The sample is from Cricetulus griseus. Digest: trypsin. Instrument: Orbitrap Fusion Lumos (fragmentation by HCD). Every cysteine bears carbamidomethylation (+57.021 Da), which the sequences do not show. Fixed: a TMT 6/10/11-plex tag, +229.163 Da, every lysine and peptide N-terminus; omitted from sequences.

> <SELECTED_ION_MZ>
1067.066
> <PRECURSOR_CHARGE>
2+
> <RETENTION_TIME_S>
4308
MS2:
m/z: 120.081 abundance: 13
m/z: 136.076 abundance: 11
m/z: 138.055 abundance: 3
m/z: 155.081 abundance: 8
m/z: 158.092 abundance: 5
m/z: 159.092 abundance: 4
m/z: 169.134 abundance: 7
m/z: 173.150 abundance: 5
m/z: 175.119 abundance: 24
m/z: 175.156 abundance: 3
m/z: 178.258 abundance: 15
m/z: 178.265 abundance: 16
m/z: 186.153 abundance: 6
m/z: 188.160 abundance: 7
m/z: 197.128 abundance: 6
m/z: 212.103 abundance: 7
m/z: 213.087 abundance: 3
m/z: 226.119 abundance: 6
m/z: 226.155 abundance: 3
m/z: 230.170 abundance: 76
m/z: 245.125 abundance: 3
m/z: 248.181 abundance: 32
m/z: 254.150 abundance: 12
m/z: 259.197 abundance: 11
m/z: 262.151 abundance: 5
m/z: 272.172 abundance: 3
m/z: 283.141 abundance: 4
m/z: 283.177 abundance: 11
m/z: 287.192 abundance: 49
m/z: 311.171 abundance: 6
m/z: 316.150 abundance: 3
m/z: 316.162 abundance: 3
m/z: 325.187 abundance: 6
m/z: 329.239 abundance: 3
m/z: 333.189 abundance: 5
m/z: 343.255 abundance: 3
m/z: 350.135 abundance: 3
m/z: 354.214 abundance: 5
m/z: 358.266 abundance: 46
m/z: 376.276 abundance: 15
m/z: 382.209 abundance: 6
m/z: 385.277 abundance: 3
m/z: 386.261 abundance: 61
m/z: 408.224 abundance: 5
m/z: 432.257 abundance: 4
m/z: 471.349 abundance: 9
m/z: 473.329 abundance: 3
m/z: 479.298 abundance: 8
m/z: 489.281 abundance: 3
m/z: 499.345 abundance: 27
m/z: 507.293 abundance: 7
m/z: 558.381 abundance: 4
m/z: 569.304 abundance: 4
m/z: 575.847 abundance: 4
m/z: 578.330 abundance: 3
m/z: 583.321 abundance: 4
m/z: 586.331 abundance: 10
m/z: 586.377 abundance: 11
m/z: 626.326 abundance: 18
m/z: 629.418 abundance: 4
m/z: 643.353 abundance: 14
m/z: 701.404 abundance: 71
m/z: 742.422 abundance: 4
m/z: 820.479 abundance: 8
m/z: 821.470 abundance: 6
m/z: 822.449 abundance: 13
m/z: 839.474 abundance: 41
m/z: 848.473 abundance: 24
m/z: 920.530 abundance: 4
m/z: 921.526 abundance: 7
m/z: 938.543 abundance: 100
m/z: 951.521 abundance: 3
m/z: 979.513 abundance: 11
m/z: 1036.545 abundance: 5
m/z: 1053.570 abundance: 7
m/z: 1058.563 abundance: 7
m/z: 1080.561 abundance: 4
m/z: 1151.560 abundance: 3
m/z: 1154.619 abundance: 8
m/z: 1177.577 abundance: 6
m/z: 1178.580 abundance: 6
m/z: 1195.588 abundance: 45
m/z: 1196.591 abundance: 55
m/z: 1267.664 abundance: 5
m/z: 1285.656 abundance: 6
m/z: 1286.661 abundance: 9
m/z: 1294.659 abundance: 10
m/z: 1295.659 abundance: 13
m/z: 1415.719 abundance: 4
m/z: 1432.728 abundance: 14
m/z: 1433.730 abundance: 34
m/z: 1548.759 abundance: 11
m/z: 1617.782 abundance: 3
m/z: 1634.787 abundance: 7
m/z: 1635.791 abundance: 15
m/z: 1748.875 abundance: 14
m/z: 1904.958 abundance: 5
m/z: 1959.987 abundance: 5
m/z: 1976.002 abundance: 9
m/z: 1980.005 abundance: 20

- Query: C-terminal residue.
  Arginine, i.e. R.

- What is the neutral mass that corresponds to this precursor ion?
  That works out to 2132.117 Da: (m/z − 1.00728) × 2.

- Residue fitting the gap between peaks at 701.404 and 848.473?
  The interval measures 147.069 and matches phenylalanine (F), residue mass 147.068.

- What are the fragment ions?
  y1 +R	175.119
y2 +S	262.151
y3 +A	333.189
y4 +V	432.257
y5 +G	489.281
y6 +P	586.331
y7 +G	643.353
y8 +V	742.422
y9 +P	839.474
y10 +V	938.543
y11 +D	1053.570
y12 +T	1154.619
y13 +M	1285.656
y14 +F	1432.728
y16 +SD	1634.787
b1 +G	287.192
b2 +V	386.261
b3 +L	499.345
b4 +S	586.377
b5 +D	701.404
b6 +F	848.473
b7 +M	979.513
b8 +T	1080.561
b9 +D	1195.588
b10 +V	1294.659
y1-NH3	158.092
y2-NH3	245.125
y3-NH3	316.162
y6-NH3	569.304
y7-NH3	626.326
y9-H2O	821.470
y9-NH3	822.449
y10-H2O	920.530
y11-NH3	1036.545
b9-H2O	1177.577
a1	259.197
a2	358.266
a3	471.349
a4	558.381
a6	820.479
a7	951.521
GP internal	155.081
VP-CO internal	169.134
VP internal	197.128
GPG internal	212.103
PVG internal	254.150
VGPG internal	311.171
LSD internal	316.150
PGVA internal	325.187
SDF internal	350.135
PVGPG internal	408.224
PVGPGV internal	507.293
immonium F	120.081
cleaved tag	230.170
b9-H2O+i	1178.580
b9+i	1196.591
b10+i	1295.659

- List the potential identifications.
  GVLSDFMTDVPVGPGVASR - almost certain, 99%

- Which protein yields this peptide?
  Uncharacterized protein C20orf135-like (I79_009897, G3HH02), residues 449 to 467 (other genes whose proteins hold it: 1).

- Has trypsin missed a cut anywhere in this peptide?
  No site was missed.

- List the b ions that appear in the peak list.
  b1, b2, b3, b4, b5, b6, b7, b8, b9 and b10.